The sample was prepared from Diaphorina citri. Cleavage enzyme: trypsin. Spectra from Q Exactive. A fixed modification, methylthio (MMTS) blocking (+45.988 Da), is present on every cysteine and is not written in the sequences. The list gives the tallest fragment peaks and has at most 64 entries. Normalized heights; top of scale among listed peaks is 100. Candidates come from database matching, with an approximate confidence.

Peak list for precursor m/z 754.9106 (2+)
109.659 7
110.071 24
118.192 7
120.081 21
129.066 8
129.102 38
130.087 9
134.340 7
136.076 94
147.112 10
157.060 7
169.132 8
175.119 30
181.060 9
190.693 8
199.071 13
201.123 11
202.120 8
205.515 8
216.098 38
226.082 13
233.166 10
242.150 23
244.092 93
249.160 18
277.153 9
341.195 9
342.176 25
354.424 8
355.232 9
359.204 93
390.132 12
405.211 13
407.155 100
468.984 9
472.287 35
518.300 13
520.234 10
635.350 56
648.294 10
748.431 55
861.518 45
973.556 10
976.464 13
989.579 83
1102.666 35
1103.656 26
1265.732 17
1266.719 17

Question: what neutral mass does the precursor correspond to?
Mass (neutral) 1507.807 Da, computed as (m/z − 1.00728) × 2.

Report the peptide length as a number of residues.
Length: 12 residues.

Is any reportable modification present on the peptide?
The answer is no.

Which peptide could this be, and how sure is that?
#1 NEYIQLLYIPSR [0.99]

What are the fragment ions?
407.155 [b3], 136.076 [Y immonium], 244.092 [b2], 359.204 [y3], 989.579 [y8], 635.350 [y5], 748.431 [y6], 861.518 [y7], 216.098 [a2], 1102.666 [y9], 472.287 [y4], 175.119 [y1], 342.176 [y3-NH3], 242.150 [int IQ], 249.160 [int YI-CO], 1265.732 [y10], 405.211 [int YIQ], 226.082 [b2-H2O], 518.300 [int YIQL], 390.132 [b3-NH3], 648.294 [b5], 520.234 [b4], 355.232 [int IQL], 277.153 [int YI], 341.195 [y3-H2O]

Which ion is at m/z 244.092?
The peak at m/z 244.092 is the ion b2, which here means the first 2 residues (NE), charge 1+.